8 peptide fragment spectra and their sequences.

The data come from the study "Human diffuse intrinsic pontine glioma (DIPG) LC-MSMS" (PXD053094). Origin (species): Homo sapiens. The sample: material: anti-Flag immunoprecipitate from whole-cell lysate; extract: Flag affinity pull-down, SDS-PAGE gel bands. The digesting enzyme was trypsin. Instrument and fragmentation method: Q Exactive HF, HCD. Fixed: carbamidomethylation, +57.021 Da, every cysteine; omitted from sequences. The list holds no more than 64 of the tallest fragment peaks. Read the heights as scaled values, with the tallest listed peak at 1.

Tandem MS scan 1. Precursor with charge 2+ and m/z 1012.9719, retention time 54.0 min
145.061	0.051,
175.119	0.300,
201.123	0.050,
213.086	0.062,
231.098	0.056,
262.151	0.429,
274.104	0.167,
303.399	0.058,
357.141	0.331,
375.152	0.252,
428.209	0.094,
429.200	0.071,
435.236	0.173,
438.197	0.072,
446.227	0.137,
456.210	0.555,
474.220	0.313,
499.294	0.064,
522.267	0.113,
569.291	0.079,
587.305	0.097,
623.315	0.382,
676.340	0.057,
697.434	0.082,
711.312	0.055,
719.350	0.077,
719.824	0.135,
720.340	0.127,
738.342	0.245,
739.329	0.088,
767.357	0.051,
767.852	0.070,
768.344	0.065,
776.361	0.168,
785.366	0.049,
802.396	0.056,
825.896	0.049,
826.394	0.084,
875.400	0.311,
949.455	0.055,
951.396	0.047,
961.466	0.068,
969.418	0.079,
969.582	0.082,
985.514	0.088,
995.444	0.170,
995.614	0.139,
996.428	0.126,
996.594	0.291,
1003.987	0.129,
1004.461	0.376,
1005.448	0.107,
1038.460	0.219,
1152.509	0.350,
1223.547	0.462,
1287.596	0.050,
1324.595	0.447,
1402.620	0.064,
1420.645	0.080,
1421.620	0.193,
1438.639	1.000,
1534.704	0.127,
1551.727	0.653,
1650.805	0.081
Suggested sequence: SGETVINTANYHDTSPYR, almost certain, 99%
Calculated mass: 2023.9235 Da
Cleavages seen: 15 of 17
Species: Homo sapiens
Measured neutral mass: 2023.929 Da
Labelled peaks:
- 175.119: y1
- 435.236: y3
- 522.267: y4
- 623.315: y5
- 738.342: y6
- 875.400: y7
- 1038.460: y8
- 1152.509: y9
- 1223.547: y10
- 1324.595: y11
- 1438.639: y12
- 719.824: y12²⁺
- 1551.727: y13
- 776.361: y13²⁺
- 825.896: y14²⁺
- 145.061: b2
- 274.104: b3
- 375.152: b4
- 474.220: b5
- 587.305: b6
- 802.396: b8
- 1287.596: b12
- 1402.620: b13
- 1421.620: y12-NH3
- 711.312: y12-NH3²⁺
- 1534.704: y13-NH3
- 767.357: y13-H2O²⁺
- 767.852: y13-NH3²⁺
- 357.141: b4-H2O
- 456.210: b5-H2O
- 569.291: b6-H2O
- 785.366: b8-NH3
- 446.227: a5
- 1004.461: precursor-NH3²⁺
- 201.123: internal TV
- 213.086: internal ET-H2O
- 231.098: internal ET
- 826.394: y14²⁺ M+1

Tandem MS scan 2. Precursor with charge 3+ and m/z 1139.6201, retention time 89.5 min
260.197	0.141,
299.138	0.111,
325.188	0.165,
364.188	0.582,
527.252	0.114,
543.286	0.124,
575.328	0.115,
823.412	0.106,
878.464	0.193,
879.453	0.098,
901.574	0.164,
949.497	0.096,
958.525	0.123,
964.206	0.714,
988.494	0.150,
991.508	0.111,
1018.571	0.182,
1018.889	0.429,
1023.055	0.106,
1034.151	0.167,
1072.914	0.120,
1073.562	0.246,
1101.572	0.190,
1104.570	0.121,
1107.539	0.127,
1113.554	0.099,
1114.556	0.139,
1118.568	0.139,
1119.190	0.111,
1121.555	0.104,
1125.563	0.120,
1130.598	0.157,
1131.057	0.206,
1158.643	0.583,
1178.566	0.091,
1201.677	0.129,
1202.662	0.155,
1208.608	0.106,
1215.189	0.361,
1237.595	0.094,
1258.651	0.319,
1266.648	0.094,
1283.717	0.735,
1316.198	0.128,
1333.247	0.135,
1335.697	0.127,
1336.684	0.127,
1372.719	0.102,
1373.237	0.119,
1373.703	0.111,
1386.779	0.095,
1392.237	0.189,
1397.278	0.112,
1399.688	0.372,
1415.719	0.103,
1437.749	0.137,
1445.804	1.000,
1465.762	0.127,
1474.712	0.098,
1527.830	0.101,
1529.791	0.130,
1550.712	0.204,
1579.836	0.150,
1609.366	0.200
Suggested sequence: TVYYPQVHLGTISGAGMVRPTSVTPGLFQVLK, highly likely, 90%
Calculated mass: 3415.8326 Da
Cleavages seen: 16 of 31
Species: Homo sapiens
Measured neutral mass: 3415.838 Da
Labelled peaks:
- 260.197: y2
- 1386.779: y13
- 1023.055: y20²⁺
- 1158.643: y23²⁺
- 1215.189: y24²⁺
- 1283.717: y25²⁺
- 1333.247: y26²⁺
- 1397.278: y27²⁺
- 1445.804: y28²⁺
- 1072.914: y30³⁺
- 364.188: b3
- 527.252: b4
- 988.494: b8
- 1101.572: b9
- 1372.719: b12
- 1258.651: b24²⁺
- 1335.697: b26²⁺
- 1392.237: b27²⁺
- 1465.762: b28²⁺
- 1529.791: b29²⁺
- 879.453: b17-H2O²⁺
- 325.188: internal PQV
- 575.328: internal PQVHL

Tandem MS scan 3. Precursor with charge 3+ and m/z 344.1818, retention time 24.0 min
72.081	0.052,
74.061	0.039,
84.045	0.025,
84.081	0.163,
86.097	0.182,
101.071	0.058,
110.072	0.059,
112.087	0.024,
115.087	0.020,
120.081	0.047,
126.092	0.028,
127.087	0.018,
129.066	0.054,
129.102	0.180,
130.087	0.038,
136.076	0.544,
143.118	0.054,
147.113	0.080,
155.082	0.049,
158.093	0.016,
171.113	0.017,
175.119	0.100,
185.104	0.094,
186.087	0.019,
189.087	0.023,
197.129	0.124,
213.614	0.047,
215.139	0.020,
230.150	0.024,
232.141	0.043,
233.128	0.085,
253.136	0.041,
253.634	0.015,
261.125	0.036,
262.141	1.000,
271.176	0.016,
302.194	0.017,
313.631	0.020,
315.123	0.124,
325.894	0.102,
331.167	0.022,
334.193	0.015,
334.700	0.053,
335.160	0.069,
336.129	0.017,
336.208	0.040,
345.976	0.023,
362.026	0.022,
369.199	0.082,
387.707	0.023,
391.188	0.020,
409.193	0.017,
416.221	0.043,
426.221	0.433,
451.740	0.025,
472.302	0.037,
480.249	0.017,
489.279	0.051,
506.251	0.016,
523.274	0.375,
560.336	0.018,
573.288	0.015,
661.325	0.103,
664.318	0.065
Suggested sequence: AGAGLGDGERK, highly likely, 90%
Calculated mass: 1029.5203 Da
Cleavages seen: 7 of 10
Species: Homo sapiens
Measured neutral mass: 1029.524 Da
Labelled peaks:
- 147.113: y1
- 74.061: y1²⁺
- 489.279: y4
- 661.325: y6
- 331.167: y6²⁺
- 387.707: y7²⁺
- 416.221: y8²⁺
- 451.740: y9²⁺
- 480.249: y10²⁺
- 129.066: b2
- 129.102: y1-H2O
- 130.087: y1-NH3
- 101.071: a2
- 84.045: imm(E-H2O)
- 84.081: imm(K-NH3)
- 86.097: imm(L/I)
- 112.087: imm(R-NH3)

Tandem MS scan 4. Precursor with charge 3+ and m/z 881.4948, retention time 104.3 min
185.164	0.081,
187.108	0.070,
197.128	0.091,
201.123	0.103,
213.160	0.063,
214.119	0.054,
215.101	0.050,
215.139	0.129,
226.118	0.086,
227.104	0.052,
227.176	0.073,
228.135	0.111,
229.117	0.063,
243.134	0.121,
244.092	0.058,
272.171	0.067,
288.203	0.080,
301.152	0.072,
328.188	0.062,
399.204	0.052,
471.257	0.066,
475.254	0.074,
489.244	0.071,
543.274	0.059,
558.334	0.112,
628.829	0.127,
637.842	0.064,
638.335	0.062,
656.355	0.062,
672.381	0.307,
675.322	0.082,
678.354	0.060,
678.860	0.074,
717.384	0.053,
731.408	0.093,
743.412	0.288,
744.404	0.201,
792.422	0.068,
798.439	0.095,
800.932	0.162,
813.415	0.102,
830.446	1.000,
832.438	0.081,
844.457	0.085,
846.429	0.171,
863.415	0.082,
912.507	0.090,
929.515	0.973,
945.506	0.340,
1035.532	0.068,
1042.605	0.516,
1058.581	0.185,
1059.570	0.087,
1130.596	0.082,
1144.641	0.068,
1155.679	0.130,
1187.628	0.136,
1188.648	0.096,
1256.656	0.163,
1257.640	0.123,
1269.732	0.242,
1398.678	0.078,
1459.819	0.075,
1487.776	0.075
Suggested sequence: KNEVFLDVIESVNLLVSANGNVLR, almost certain, 99%
Calculated mass: 2641.4439 Da
Cleavages seen: 16 of 23
Species: Homo sapiens
Measured neutral mass: 2641.463 Da
Labelled peaks:
- 288.203: y2
- 558.334: y5
- 672.381: y6
- 743.412: y7
- 830.446: y8
- 929.515: y9
- 1042.605: y10
- 1155.679: y11
- 1269.732: y12
- 471.257: b4
- 731.408: b6
- 846.429: b7
- 945.506: b8
- 1058.581: b9
- 1187.628: b10
- 637.842: b11²⁺
- 1487.776: b13
- 744.404: b13²⁺
- 800.932: b14²⁺
- 813.415: y8-NH3
- 226.118: b2-NH3
- 301.152: b5-NH3²⁺
- 1256.656: b11-H2O
- 1257.640: b11-NH3
- 628.829: b11-H2O²⁺
- 678.354: b12-H2O²⁺
- 678.860: b12-NH3²⁺
- 792.422: b14-NH3²⁺
- 185.164: internal VI-CO
- 187.108: internal SV
- 201.123: internal EV-CO
- 213.160: internal VI
- 214.119: internal VN
- 215.101: internal DV
- 215.139: internal IE-CO
- 227.176: internal LL
- 228.135: internal NL
- 229.117: internal EV
- 243.134: internal IE
- 244.092: internal NE
- 328.188: internal LDV
- 475.254: internal VFLD

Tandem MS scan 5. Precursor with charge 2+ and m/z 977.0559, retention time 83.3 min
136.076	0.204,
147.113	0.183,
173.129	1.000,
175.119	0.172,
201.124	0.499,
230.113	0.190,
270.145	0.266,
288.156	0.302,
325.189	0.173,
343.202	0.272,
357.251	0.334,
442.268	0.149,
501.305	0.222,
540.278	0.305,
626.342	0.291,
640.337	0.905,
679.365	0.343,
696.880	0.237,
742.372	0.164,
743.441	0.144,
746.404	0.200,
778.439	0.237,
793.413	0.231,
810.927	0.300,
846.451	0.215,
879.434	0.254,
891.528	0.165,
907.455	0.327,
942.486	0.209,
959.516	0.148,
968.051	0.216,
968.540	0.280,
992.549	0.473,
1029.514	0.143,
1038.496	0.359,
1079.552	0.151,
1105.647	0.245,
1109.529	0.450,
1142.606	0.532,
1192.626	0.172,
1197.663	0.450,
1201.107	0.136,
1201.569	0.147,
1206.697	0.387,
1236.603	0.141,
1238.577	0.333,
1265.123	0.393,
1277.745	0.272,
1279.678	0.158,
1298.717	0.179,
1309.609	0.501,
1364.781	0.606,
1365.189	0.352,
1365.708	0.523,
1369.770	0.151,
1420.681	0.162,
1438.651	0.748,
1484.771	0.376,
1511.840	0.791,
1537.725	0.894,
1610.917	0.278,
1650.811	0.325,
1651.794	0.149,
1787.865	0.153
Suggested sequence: QTLVFSATLTLVHQAPAR, almost certain, 99%
Calculated mass: 1952.0843 Da
Cleavages seen: 13 of 17
Species: Homo sapiens
Measured neutral mass: 1952.097 Da
Labelled peaks:
- 175.119: y1
- 679.365: y6
- 778.439: y7
- 891.528: y8
- 992.549: y9
- 1105.647: y10
- 1206.697: y11
- 1277.745: y12
- 1364.781: y13
- 1511.840: y14
- 230.113: b2
- 343.202: b3
- 442.268: b4
- 1610.917: b15
- 325.189: b3-H2O
- 968.051: precursor-H2O²⁺
- 968.540: precursor-NH3²⁺

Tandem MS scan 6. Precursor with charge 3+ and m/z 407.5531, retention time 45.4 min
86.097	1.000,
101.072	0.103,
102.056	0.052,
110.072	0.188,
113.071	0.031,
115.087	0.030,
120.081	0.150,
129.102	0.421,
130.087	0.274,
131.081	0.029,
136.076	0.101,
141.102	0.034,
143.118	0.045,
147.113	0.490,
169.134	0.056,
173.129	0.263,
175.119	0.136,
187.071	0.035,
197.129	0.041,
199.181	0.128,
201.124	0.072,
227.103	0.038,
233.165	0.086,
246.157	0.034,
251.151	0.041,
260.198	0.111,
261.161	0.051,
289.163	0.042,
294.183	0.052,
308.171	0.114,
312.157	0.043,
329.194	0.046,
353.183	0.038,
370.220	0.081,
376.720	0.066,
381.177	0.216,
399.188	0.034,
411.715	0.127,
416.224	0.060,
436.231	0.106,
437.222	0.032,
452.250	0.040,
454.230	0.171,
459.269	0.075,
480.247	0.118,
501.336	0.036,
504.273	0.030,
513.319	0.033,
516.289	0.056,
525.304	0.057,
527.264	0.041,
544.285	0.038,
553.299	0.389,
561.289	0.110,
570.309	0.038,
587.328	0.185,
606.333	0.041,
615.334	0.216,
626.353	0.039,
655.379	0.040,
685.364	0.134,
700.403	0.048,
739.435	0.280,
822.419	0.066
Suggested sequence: HGLQLGAQSPGR, almost certain, 98%
Calculated mass: 1219.6422 Da
Cleavages seen: 7 of 11
Species: Homo sapiens
Measured neutral mass: 1219.637 Da
Labelled peaks:
- 175.119: y1
- 329.194: y3
- 416.224: y4
- 544.285: y5
- 308.171: b3
- 436.231: b4
- 606.333: b6
- 527.264: y5-NH3
- 86.097: imm(L/I)
- 101.072: imm(Q)
- 110.072: imm(H)

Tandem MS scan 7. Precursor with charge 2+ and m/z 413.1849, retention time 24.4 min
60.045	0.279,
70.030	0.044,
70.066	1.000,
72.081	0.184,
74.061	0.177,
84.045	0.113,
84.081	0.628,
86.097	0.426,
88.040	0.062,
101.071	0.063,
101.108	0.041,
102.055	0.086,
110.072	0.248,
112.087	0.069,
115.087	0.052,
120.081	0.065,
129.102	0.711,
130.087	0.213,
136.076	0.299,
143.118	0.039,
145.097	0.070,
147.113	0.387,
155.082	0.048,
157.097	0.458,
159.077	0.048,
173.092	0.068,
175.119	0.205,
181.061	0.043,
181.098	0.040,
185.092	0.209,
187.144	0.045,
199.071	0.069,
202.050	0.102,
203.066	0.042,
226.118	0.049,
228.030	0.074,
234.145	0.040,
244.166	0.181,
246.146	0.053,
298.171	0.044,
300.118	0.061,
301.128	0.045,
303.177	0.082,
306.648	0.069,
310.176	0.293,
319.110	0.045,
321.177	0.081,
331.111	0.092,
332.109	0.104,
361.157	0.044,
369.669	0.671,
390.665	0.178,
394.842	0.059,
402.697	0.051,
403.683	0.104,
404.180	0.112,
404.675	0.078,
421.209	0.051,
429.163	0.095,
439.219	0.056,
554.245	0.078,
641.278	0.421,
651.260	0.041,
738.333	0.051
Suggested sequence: SPSDEYK, almost certain, 99%
Calculated mass: 824.3552 Da
Cleavages seen: 6 of 6
Species: Homo sapiens
Measured neutral mass: 824.355 Da
Labelled peaks:
- 147.113: y1
- 310.176: y2
- 439.219: y3
- 554.245: y4
- 641.278: y5
- 738.333: y6
- 369.669: y6²⁺
- 185.092: b2
- 129.102: y1-H2O
- 130.087: y1-NH3
- 421.209: y3-H2O
- 361.157: y6-NH3²⁺
- 60.045: a1
- 157.097: a2
- 404.180: precursor-H2O²⁺
- 404.675: precursor-NH3²⁺
- 203.066: internal SD
- 300.118: internal PSD
- 332.109: internal SDE
- 429.163: internal PSDE
- 70.066: imm(P)
- 84.045: imm(E-H2O)
- 84.081: imm(K-NH3)
- 88.040: imm(D)
- 101.108: imm(K)
- 102.055: imm(E)
- 136.076: imm(Y)

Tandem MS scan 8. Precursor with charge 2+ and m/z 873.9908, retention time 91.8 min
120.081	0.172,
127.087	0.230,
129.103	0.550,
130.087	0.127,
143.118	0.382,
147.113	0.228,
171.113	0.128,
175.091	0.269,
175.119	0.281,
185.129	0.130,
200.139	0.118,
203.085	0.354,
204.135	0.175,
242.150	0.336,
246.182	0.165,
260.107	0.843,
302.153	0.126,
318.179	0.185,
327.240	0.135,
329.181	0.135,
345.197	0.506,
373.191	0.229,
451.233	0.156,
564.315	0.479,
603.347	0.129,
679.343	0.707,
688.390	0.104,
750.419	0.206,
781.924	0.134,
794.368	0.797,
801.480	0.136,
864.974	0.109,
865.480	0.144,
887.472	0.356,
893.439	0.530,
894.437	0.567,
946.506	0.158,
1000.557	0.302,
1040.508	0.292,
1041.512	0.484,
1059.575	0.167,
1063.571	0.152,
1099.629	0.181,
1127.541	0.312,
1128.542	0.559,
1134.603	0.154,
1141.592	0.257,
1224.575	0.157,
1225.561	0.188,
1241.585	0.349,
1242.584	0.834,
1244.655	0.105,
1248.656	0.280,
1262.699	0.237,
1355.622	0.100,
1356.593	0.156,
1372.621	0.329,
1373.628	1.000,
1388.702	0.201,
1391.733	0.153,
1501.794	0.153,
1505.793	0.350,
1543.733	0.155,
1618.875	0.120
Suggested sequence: KLSGLNAFDIAEELVK, almost certain, 99%
Calculated mass: 1745.9564 Da
Cleavages seen: 10 of 15
Species: Homo sapiens
Measured neutral mass: 1745.967 Da
Labelled peaks:
- 147.113: y1
- 246.182: y2
- 688.390: y6
- 801.480: y7
- 1063.571: y9
- 1134.603: y10
- 1248.656: y11
- 1505.793: y14
- 1618.875: y15
- 946.506: b9
- 1059.575: b10
- 1388.702: b13
- 1501.794: b14
- 129.103: y1-H2O
- 130.087: y1-NH3
- 864.974: precursor-H2O²⁺
- 865.480: precursor-NH3²⁺
- 120.081: imm(F)